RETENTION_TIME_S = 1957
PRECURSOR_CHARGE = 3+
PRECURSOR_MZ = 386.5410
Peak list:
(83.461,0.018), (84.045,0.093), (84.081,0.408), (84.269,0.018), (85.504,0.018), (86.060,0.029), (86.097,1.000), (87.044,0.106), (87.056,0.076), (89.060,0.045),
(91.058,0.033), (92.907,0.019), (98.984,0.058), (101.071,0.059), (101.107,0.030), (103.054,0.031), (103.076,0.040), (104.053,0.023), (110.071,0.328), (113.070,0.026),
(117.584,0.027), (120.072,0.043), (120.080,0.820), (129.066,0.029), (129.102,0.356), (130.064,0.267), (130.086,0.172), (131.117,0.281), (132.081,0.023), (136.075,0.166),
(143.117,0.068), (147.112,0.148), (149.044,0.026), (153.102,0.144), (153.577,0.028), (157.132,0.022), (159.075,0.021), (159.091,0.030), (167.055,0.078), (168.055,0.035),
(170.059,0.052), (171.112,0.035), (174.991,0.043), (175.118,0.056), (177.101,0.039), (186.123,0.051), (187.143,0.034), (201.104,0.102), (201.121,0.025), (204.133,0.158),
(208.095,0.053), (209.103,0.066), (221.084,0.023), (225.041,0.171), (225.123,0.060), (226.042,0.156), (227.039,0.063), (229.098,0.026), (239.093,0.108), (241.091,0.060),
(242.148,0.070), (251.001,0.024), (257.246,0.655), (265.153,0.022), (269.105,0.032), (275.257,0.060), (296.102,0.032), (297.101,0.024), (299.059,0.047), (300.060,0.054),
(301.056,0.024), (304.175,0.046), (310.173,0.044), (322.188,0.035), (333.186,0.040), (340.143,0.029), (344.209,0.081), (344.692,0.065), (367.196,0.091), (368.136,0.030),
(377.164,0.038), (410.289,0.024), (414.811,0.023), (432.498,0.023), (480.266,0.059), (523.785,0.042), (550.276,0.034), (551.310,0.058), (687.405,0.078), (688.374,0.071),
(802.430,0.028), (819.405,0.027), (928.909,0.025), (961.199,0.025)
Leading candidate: LQPMHALYGK
Reliability: 99%
Chemical formula: C53H84N14O13S
Bonds covered: 7 of 9
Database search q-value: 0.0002
Precursor neutral mass: 1156.601 Da
Fragment matches:
147.112  y1
204.133  y2
367.196  y3
551.310  y5
688.374  y6
344.692  y6(2+)
819.405  y7
242.148  b2
129.102  y1-18
130.086  y1-17
186.123  y2-18
225.123  b2-17
340.143  internal MHA
550.276  internal PMHAL
84.045  immonium Q-17
84.081  immonium K-17
86.097  immonium L/I
101.071  immonium Q
101.107  immonium K
104.053  immonium M
110.071  immonium H
136.075  immonium Y

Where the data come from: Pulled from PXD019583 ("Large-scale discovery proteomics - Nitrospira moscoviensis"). Species: Nitrospira moscoviensis. Sample conditions: run type: fraction series; strain: M-1; genome: NZ_CP011801.1; material: cells; medium: NOB mineral salts medium with nitrite; setting: membrane bioreactor, steady state; extract: soluble protein fraction, high pH reversed-phase fractionated; fraction: high pH fraction 5. The peptides come from proteins digested with trypsin. The spectra were recorded on Q Exactive.